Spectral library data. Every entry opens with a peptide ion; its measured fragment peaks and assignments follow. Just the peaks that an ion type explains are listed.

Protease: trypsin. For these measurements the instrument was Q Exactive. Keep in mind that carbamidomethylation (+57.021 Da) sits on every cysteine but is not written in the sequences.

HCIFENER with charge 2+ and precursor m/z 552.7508
mz[102.056] = 1.95 <imm. E>
mz[110.072] = 100.00 <imm. H>
mz[120.081] = 2.30 <imm. F>
mz[133.043] = 1.78 <imm. C(cam)>
mz[158.092] = 1.24 <y1-NH3>
mz[175.120] = 16.89 <y1>
mz[274.123] = 2.78 <y4++>
mz[298.097] = 12.65 <b2>
mz[418.204] = 2.94 <y3>
mz[547.253] = 1.97 <y4>
mz[694.308] = 10.49 <y5>
mz[807.402] = 19.34 <y6>
mz[967.432] = 29.76 <y7>
Estimated confidence: high, 99%